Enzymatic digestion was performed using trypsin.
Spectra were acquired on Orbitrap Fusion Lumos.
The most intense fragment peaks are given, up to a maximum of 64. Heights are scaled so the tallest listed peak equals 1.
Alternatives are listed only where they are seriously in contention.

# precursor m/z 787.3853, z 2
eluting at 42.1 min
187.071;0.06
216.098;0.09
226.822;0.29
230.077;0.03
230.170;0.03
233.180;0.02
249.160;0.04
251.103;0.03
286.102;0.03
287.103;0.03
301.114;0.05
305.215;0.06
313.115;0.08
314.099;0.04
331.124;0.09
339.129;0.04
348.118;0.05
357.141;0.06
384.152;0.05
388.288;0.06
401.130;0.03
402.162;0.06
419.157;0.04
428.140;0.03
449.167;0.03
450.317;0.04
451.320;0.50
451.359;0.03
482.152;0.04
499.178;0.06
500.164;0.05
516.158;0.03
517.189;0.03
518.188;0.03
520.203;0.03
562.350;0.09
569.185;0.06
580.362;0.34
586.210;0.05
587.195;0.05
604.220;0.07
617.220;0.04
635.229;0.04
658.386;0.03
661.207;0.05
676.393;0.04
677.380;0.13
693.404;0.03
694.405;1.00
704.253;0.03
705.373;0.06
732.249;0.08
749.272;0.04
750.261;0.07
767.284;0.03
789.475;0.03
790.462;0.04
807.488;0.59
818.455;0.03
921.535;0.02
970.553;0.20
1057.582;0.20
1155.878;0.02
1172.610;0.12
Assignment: ADNTDSYINEK[+304.2071] (0.99)
Modified residues: a TMTpro tag on K11; Elemental formula: C60[13C]7H105N15[15N]2O26; Intensity explained: 74%; Cleavages seen: 9 of 10; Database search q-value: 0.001; Source protein: Glycine--tRNA ligase (glyQS, Q6MNT9); Protein positions: 102-112; Measured neutral mass: 1572.756 Da
Matched peaks:
187.071 → b2
216.098 → int NT
230.077 → int DN
251.103 → int SY
301.114 → b3
305.215 → intact tag
313.115 → int DNT-18
331.124 → int DNT
384.152 → b4-18
402.162 → b4
451.320 → y1
499.178 → b5-18
500.164 → b5-17
517.189 → b5
562.350 → y2-18
580.362 → y2
586.210 → b6-18
587.195 → b6-17
604.220 → b6
676.393 → y3-18
677.380 → y3-17
694.405 → y3
749.272 → b7-18
750.261 → b7-17
767.284 → b7
789.475 → y4-18
790.462 → y4-17
807.488 → y4
970.553 → y5
1057.582 → y6
1172.610 → y7